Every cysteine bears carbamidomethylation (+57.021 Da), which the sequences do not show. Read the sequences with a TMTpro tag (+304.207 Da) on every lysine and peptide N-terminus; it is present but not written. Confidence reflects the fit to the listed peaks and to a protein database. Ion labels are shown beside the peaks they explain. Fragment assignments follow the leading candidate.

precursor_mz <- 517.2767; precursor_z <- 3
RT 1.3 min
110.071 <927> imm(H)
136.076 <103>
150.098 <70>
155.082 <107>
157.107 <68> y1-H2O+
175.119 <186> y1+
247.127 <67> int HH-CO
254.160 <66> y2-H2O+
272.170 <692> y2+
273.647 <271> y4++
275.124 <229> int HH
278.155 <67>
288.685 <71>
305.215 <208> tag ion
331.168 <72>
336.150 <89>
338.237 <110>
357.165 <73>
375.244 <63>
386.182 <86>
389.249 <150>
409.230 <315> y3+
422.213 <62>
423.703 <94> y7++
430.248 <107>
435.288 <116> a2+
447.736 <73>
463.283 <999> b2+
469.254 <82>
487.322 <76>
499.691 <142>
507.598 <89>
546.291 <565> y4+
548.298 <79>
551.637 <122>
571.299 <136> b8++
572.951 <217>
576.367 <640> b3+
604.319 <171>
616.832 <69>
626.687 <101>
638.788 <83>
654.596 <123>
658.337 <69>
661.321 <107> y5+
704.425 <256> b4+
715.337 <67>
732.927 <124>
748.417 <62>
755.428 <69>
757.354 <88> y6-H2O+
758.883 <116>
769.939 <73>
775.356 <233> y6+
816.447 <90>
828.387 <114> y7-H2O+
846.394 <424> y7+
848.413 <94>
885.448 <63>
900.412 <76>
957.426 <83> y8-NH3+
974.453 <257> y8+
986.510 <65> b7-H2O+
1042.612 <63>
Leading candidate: SAIQANDHHPR
Posterior probability: 99%
Chemical formula: C59[13C]7H105N21[15N]2O20; Monoisotopic mass: 1548.8082 Da; Mass error: +0.1 ppm; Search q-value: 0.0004; Source protein: Cationic amino acid transporter 2 (SLC7A2, P52569); Protein's organism: Homo sapiens; Order not shown by the fragments: S1-A2

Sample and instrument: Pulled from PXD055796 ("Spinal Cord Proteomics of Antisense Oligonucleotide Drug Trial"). The sample originates from Homo sapiens. Recorded for this sample: run type: fraction series; material: spinal cord tissue; extract: high-pH reversed-phase peptide fraction; fraction: 54. Protease used: trypsin. Note that the data were acquired on Orbitrap Astral with HCD fragmentation.